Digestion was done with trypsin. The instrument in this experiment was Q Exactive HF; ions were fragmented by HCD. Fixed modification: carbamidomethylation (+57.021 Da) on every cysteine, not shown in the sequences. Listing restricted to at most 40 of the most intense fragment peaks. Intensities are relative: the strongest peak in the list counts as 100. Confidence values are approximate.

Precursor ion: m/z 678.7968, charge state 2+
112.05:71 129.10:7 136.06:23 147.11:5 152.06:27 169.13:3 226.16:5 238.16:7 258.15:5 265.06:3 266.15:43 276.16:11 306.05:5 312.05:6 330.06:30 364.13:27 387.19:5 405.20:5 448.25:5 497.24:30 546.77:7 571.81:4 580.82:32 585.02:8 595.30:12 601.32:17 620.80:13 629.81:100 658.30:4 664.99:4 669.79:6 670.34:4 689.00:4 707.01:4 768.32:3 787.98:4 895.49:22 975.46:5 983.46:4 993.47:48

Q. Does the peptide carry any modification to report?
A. Yes. To be listed: phosphorylation on S1 and phosphorylation on S6.

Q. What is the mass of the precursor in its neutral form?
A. It is 1355.579 Da, since (m/z − 1.00728) × 2 gives that value.

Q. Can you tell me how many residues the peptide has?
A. 11 residues.

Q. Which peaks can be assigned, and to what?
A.
| m/z | ion |
|---|---|
| 147.11 | y1 +K |
| 276.16 | y2 +E |
| 405.20 | y3 +E |
| 601.32 | y5 +PV |
| 768.32 | y6 +S(+79.97) |
| 993.47 | y8 +PK |
| 497.24 | y8++ |
| 546.77 | y9++ +V |
| 595.30 | y10++ +P |
| 265.06 | b2 +S(+79.97)P |
| 364.13 | b3 +V |
| 129.10 | y1-H2O |
| 258.15 | y2-H2O |
| 387.19 | y3-H2O |
| 670.34 | y6-H3PO4 |
| 895.49 | y8-H3PO4 |
| 975.46 | y8-H2O |
| 448.25 | y8-H3PO4++ |
| 266.15 | b3-H3PO4 |
| 658.30 | b6-H3PO4 |
| 983.46 | b9-H3PO4 |
| 629.81 | p-H3PO4++ |
| 669.79 | p-H2O++ |
| 226.16 | int. PK |

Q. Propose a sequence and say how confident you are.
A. S(+79.97)PVPKS(+79.97)PVEEK (prob. 99%)